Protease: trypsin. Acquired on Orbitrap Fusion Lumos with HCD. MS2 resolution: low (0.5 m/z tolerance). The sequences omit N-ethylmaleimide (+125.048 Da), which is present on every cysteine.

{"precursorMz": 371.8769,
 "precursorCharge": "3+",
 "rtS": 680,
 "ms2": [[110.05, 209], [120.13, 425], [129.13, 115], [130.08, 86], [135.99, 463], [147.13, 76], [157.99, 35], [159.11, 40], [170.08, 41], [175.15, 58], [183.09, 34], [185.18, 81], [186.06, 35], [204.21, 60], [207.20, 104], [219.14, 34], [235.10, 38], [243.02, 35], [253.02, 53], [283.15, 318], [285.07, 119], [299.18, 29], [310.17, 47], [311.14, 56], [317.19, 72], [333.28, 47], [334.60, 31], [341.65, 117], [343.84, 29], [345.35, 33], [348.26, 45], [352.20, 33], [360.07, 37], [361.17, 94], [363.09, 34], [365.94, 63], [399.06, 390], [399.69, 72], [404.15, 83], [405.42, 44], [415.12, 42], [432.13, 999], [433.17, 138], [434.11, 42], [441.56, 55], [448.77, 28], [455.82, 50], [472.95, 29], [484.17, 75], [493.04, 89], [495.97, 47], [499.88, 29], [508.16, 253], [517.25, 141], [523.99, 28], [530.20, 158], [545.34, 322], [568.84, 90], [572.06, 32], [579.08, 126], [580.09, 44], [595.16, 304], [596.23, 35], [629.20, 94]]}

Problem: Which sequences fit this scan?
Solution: RAGFLHDIGK [99%]

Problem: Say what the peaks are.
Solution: 110.05 [imm. H], 120.13 [imm. F], 129.13 [a1 or y1-H2O], 147.13 [y1], 285.07 [b3 or y5++], 317.19 [y3], 341.65 [y6++ or b6++], 399.06 [b7++], 404.15 [a4], 432.13 [y4 or b4], 545.34 [b5]

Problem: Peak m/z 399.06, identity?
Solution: That peak, m/z 399.06, is b7++: the first 7 residues (RAGFLHD), charge 2+.